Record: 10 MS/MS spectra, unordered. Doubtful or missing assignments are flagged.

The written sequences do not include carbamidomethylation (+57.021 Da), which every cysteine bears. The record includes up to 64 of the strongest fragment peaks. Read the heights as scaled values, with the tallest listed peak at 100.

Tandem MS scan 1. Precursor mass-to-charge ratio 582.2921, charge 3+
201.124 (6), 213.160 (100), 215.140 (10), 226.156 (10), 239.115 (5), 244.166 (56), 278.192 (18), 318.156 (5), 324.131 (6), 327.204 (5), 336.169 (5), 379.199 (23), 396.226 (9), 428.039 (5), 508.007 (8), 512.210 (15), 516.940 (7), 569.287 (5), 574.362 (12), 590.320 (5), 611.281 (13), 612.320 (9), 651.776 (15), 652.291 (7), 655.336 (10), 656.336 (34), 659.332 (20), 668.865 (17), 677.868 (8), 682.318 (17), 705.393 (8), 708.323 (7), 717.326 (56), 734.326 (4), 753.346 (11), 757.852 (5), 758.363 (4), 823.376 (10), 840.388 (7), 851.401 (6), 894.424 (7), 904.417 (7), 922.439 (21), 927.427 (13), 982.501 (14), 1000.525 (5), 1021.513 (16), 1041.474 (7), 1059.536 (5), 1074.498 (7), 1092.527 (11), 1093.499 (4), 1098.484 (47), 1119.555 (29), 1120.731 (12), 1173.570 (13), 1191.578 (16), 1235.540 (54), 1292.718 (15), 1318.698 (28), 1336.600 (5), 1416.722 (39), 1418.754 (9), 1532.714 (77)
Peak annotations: y2 +PK 244.166, y4 +ST[+79.9663] 512.210, y5 +V 611.281, y6 +A 682.318, y8 +SA 840.388, y9 +S 927.427, y11 +GN 1098.484, y12 +H 1235.540, y13 +T 1336.600, y14 2+ +P 717.326, y15 +V 1532.714, b2 +LV 213.160, y2-H2O 226.156, y3-H3PO4 327.204, y12-H3PO4 2+ 569.287, y14-H2O 2+ 708.323, y15-H2O 2+ 757.852, internal TH 239.115, internal PTH-H2O 318.156, internal PTH 336.169
Ranked matches: {"LVVPTHGNSSAAVST[+79.9663]PK": "85%", "LVVPTHGNSSAAVS[+79.9663]TPK": "10%"}
Too few site-determining ions to place the modification firmly.
Calculated monoisotopic mass: 1743.8557 Da | Precursor neutral mass: 1743.854 Da

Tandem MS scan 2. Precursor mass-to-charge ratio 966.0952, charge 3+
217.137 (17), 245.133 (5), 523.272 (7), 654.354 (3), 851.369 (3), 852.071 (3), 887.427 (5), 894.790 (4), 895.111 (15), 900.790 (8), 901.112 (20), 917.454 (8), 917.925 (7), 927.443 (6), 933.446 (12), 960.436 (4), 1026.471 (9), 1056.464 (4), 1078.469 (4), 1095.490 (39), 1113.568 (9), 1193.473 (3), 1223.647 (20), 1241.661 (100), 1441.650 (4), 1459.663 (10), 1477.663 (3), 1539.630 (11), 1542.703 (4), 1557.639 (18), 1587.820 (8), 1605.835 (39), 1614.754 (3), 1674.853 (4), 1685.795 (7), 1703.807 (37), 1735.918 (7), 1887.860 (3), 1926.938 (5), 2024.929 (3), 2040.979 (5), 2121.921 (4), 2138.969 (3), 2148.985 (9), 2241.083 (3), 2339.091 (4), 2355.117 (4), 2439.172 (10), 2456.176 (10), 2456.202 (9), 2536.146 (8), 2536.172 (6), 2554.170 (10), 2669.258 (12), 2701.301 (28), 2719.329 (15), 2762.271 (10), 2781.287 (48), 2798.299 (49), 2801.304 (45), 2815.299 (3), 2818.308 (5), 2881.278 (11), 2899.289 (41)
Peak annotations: y5 523.272, y11 1241.661, y15 1703.807, b2 +MI 245.133, b9 1026.471, b10 +S[+79.9663] 1193.473, y11-H2O 1223.647, y15-H3PO4 1605.835, y15-H2O 1685.795, y17-H3PO4 1887.860, y18-H3PO4 2024.929, y19-H3PO4 2138.969, y21-H3PO4 2339.091, y23-H3PO4 2554.170, b10-H3PO4 1095.490, b14-H3PO4 1557.639, a2 217.137, parent-H3PO4 3+ 933.446
Ranked matches: {"MITNSLNHDS[+79.9663]PPST[+79.9663]PPRRPDTSTSK": "65%", "MITNSLNHDS[+79.9663]PPS[+79.9663]TPPRRPDTSTSK": "15%"}
Too few site-determining ions to place the modification firmly.
Precursor neutral mass: 2895.264 Da

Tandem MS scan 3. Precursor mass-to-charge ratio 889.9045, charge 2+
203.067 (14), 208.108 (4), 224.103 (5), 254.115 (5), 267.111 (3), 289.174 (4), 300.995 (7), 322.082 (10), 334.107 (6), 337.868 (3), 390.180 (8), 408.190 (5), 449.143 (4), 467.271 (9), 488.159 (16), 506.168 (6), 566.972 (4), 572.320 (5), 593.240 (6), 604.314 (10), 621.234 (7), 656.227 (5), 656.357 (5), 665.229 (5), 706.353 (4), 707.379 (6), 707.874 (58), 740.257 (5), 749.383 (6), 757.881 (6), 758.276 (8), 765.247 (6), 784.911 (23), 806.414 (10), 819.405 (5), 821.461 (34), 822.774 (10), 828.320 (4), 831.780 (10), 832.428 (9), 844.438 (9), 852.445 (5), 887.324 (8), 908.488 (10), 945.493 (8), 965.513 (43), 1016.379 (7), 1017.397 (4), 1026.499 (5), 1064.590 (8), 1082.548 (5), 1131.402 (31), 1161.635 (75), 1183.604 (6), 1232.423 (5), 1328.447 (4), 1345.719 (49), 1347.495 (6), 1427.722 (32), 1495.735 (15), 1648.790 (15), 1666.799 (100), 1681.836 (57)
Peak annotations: y6 707.379, y7 +H 844.438, y8 +T 945.493, y9 +H 1082.548, y10 +T 1183.604, y12 +PF 1427.722, y13 2+ +S 757.881, y14 2+ +P 806.414, b4 449.143, b3-H3PO4 254.115
Ranked matches: {"S[+79.9663]PSPFTHTHLAQGYR": "90%"}
Calculated monoisotopic mass: 1777.7937 Da | Precursor neutral mass: 1777.794 Da

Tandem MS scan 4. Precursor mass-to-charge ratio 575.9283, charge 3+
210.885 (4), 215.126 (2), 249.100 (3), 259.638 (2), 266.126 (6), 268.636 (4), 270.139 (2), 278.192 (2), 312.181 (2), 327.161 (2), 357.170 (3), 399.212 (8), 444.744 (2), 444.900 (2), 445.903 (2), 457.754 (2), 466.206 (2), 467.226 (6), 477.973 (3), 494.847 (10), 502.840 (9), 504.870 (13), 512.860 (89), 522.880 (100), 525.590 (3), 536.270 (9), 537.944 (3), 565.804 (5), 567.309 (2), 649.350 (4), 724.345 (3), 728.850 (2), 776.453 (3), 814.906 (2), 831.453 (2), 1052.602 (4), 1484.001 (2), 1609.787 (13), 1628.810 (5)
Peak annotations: y2 +HR 312.181, y3 +S 399.212, y4 +H 536.270, y4 2+ 268.636, y5 +L 649.350, b2 +HQ 266.126, b4 +EA 466.206, y7-H3PO4 831.453, b2-NH3 249.100
Ranked matches: {"HQEATETS[+79.9663]LLHSHR": "50%", "HQEAT[+79.9663]ETSLLHSHR": "20%", "HQEATET[+79.9663]SLLHSHR": "15%"}
Too few site-determining ions to place the modification firmly.
Precursor neutral mass: 1724.763 Da

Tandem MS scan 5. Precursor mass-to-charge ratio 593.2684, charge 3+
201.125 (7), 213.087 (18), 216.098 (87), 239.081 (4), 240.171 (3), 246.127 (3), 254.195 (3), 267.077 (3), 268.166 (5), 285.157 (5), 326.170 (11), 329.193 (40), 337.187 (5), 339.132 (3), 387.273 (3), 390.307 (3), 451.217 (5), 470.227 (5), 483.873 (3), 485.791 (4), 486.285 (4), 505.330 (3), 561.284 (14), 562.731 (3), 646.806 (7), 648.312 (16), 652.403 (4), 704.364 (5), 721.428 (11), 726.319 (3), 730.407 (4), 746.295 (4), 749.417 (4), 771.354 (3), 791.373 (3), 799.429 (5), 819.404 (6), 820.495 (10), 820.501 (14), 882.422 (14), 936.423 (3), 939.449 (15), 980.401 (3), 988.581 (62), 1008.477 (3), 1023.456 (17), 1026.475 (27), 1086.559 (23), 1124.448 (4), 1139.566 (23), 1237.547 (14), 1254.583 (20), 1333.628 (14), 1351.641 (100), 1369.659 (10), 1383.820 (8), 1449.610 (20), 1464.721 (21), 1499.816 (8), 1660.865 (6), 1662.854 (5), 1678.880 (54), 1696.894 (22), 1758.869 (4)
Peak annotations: y3 +PGR 329.193, y6 +SYS[+79.9663] 746.295, y8 +PH 980.401, y10 +SG 1124.448, y10 2+ 562.731, y11 +L 1237.547, b2 +SQ 216.098, b13 1449.610, y5-H3PO4 561.284, y6-H3PO4 648.312, y8-H3PO4 882.422, y9-H3PO4 939.449, y9-H3PO4 2+ 470.227, y10-H3PO4 1026.475, y11-H3PO4 1139.566, y12-H3PO4 1254.583, y14-H3PO4 1464.721, b13-H3PO4 1351.641, internal LS 201.125, internal PD 213.087, internal LPD 326.170
Ranked matches: {"SQLPDLSGPHSYS[+79.9663]PGR": "98%"}
Calculated monoisotopic mass: 1776.7832 Da | Precursor neutral mass: 1776.783 Da

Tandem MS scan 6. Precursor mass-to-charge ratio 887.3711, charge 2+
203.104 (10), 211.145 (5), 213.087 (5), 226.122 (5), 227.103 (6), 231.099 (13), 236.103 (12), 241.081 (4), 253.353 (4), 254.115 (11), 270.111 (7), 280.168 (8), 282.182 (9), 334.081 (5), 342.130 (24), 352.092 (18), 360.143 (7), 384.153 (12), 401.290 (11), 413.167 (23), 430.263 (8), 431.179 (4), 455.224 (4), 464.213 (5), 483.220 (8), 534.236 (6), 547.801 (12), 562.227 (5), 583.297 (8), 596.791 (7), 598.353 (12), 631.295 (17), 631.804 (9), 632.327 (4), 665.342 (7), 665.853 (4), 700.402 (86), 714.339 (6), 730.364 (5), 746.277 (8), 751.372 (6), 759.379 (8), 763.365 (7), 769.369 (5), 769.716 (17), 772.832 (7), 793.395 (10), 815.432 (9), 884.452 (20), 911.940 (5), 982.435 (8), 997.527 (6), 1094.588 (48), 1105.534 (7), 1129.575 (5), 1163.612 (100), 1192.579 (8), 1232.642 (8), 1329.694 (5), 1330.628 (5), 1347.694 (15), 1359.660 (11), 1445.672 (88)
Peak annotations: y3 +IIR 401.290, y6 +PSD 700.402, y7 +D 815.432, y8 +S[+79.9663] 982.435, y10 +PL 1192.579, y10 2+ 596.791, b2 +TE 231.099, y8-H3PO4 884.452, y9-H3PO4 997.527, y10-H3PO4 1094.588, y10-H3PO4 2+ 547.801, y11-H3PO4 2+ 631.295, y13-H3PO4 1445.672, b2-H2O 213.087, a2 203.104, internal PL 211.145, internal EP 227.103, internal PSS[+79.9663]-H2O 334.081, internal PSS[+79.9663] 352.092
Ranked matches: {"TEPSS[+79.9663]PLS[+79.9663]DPSDIIR": "95%"}
Calculated monoisotopic mass: 1772.7271 Da | Precursor neutral mass: 1772.728 Da

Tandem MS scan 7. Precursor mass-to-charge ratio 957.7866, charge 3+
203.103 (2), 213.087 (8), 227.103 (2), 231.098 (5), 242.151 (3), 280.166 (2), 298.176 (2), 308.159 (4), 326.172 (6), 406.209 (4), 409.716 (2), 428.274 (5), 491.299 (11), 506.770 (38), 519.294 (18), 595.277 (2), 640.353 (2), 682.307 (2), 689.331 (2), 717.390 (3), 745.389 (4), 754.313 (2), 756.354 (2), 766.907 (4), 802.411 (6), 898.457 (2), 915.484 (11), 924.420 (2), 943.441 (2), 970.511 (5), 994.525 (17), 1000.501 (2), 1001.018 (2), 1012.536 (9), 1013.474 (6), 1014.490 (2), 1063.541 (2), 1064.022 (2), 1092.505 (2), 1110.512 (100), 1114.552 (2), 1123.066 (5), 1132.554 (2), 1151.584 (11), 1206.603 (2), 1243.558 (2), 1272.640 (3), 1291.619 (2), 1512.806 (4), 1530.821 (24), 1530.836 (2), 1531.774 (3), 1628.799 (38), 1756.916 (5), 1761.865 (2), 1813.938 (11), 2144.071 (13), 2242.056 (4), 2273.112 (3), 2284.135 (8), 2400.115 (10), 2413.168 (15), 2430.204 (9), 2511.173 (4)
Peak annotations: y3 +PRR 428.274, y4 +S[+79.9663] 595.277, y5 +S 682.307, y8 +PAY 1013.474, y9 +P 1110.512, y12 2+ +PGI 689.331, y15 +PPG 1628.799, y21 2242.056, y23 +GT 2400.115, b2 +ET 231.098, b12 1243.558, b18 1761.865, y7-H3PO4 2+ 409.716, y8-H3PO4 915.484, y9-H3PO4 1012.536, y9-H2O 1092.505, y9-H3PO4 2+ 506.770, y12-H3PO4 2+ 640.353, y14-H3PO4 2+ 717.390, y15-H3PO4 1530.821, y17-H3PO4 1756.916, y18-H3PO4 1813.938, y19-H3PO4 2+ 1000.501, y21-H3PO4 2144.071, y22-H3PO4 2+ 1123.066, y23-H3PO4 2+ 1151.584, y24-H3PO4 2430.204, y24-NH3 2511.173, b2-H2O 213.087, b3-H2O 326.172, b8-H2O 756.354, a2 203.103, internal PE 227.103, internal IQ 242.151, internal PPGPG 406.209, internal PPGPGI 519.294
Ranked matches: {"ETIQGTGSWGPEPPGPGIPPAYSS[+79.9663]PRR": "95%"}
Calculated monoisotopic mass: 2870.3389 Da | Precursor neutral mass: 2870.338 Da

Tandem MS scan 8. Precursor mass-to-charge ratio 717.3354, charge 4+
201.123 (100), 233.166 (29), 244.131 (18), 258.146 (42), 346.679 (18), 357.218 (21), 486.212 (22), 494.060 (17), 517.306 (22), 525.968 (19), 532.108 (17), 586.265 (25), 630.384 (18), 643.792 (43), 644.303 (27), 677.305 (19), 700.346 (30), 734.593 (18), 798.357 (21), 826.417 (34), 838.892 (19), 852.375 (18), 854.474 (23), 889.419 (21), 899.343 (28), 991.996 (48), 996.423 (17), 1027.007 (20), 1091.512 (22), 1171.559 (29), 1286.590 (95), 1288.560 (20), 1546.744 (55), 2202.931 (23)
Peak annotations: y4 517.306, y5 +L 630.384, y7 +SH 854.474, y10 +DSD 1171.559, y11 +D 1286.590, y11 2+ 643.792, y12 2+ +L 700.346, y13 +F 1546.744, y17 2+ 991.996, y22 3+ 889.419, b2 +TV 201.123, y2-NH3 258.146, internal DK 244.131, internal IDK 357.218
Ranked matches: {"TVIDKCS[+79.9663]PPLEFLDDSDSHLEIQK": "90%"}
Calculated monoisotopic mass: 2865.3144 Da | Precursor neutral mass: 2865.312 Da

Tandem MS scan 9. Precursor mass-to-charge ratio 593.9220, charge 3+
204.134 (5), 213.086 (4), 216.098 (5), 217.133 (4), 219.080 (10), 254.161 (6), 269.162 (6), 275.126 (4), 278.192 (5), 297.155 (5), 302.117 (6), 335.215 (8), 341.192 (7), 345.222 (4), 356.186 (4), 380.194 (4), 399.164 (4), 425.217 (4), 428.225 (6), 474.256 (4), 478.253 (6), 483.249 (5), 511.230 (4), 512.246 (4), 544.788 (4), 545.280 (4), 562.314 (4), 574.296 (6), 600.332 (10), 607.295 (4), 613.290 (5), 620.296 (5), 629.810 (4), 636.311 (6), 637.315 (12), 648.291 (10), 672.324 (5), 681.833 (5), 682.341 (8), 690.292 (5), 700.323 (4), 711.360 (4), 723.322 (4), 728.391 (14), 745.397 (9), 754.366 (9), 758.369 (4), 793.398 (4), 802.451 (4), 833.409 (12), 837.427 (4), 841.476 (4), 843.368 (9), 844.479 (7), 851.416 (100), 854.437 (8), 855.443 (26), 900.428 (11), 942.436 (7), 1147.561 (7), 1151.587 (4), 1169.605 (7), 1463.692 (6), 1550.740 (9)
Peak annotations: y2 +GK 204.134, y3 +H 341.192, y4 +H 478.253, y5 +E 607.295, y6 +F 754.366, y7 +P 851.416, b2 +MS 219.080, y7-H2O 833.409, y10-H3PO4 1147.561, y12-H3PO4 2+ 681.833, y13-H3PO4 1463.692, y14-H3PO4 1550.740, b3-H2O 302.117, internal PFEH 511.230, internal PFEHH 648.291
Ranked matches: {"MSTSQNS[+79.9663]IPFEHHGK": "95%"}
Calculated monoisotopic mass: 1778.7447 Da | Precursor neutral mass: 1778.744 Da

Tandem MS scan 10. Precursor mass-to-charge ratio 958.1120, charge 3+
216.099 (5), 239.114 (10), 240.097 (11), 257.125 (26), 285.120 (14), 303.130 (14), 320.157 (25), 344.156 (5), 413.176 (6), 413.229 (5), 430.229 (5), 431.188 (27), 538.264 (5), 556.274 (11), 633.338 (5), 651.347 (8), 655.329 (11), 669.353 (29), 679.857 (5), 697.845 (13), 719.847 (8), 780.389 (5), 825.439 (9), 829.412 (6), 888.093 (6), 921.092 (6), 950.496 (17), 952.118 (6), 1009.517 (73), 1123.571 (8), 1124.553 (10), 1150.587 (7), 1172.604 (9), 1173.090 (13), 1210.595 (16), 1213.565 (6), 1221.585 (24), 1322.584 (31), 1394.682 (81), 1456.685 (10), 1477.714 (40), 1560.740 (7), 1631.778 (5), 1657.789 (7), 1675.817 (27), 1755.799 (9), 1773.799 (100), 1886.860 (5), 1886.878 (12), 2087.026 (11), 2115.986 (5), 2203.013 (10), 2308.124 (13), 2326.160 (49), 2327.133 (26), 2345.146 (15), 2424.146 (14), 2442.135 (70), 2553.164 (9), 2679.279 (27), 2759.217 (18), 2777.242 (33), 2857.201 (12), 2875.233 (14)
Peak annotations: y3 +HTR 413.229, y5 +NQ 655.329, y7 +GL 825.439, y9 +PS 1009.517, y10 +N 1123.571, y11 +S 1210.595, y13 +PS 1394.682, y13 2+ 697.845, y16 +PTT[+79.9663] 1773.799, y17 +L 1886.878, y19 +TQ 2115.986, y20 +S 2203.013, y23 +PAA 2442.135, y23 2+ 1221.585, b3 +SSQ 303.130, b4 +Q 431.188, y16-H3PO4 1675.817, y16-H2O 1755.799, y23-H2O 2424.146, y23-H3PO4 2+ 1172.604, y24-NH3 2553.164, b3-H2O 285.120, b4-H2O 413.176, b15-H3PO4 1477.714, parent-H2O 3+ 952.118, internal SQ 216.099, internal HT 239.114, internal QQ 257.125, internal SQQ 344.156, internal STQL 430.229, internal PAASTQ 556.274
Ranked matches: {"SSQQPAASTQLPTT[+79.9663]PSSNPSGLNQHTR": "95%", "SSQQPAASTQLPT[+79.9663]TPSSNPSGLNQHTR": "5%"}
Too few site-determining ions to place the modification firmly.
Calculated monoisotopic mass: 2871.3148 Da | Precursor neutral mass: 2871.314 Da

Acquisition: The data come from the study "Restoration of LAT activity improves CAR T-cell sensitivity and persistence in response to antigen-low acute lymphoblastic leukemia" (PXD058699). The sample under study is from Homo sapiens. The study asks why CD22BBz CAR T-cells respond poorly to antigen-low leukemia, using SILAC phosphoproteomics. CD22BBz CAR Jurkat cells were co-incubated for 15 minutes with NALM6 cells expressing wild-type or low CD22. Heavy and light CAR-Jurkat cells were mixed per replicate, with label-flip in two of four replicates. Proteins were proteolysed with trypsin. The spectra were recorded on Q Exactive HF-X. Where isotope peaks gave a fragment's charge, it was converted to its singly charged m/z.